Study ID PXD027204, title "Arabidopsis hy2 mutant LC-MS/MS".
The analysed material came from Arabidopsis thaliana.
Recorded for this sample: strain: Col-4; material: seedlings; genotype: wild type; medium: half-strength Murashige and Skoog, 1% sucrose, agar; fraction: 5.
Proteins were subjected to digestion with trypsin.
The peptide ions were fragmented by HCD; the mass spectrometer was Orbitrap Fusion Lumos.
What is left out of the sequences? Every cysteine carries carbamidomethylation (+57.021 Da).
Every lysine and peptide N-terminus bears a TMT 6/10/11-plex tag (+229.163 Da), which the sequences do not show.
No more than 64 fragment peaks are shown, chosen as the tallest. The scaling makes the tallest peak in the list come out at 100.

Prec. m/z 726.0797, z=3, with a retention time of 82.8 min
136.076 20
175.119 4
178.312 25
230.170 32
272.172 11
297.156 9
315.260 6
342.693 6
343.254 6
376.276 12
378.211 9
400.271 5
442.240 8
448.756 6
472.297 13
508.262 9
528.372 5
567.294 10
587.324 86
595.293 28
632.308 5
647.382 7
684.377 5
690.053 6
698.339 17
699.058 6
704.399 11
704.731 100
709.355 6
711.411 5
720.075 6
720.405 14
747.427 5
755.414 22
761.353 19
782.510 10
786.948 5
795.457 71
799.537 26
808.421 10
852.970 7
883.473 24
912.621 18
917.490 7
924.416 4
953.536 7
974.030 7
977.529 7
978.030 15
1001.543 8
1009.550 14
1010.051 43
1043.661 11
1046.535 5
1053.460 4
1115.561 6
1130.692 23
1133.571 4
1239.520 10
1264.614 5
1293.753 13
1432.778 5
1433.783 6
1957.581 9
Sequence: LEDPAQYSMIGLKPR
P(correct): 0.50
Close rivals: LEDPAQYSMLGLKPR, probability 0.50
The sequence fits with Ile and with Leu.
Observed mass: 2175.217 Da
Matched peaks (top candidate):
136.076,immonium Y
175.119,y1
230.170,whole tag
272.172,y2
297.156,internal PAQ
315.260,a1
343.254,b1
400.271,y5++
472.297,b2
528.372,internal GLK
587.324,b3
647.382,y9++
684.377,b4
711.411,y10++
720.075,precursor-H2O+++
720.405,precursor-NH3+++
755.414,b5
782.510,y5-NH3
786.948,y12-NH3++
795.457,y12++
799.537,y5
852.970,y13++
883.473,b6
912.621,y6
917.490,y14++
1043.661,y7
1046.535,b7
1115.561,b8-H2O
1130.692,y8
1133.571,b8
1264.614,b9
1293.753,y9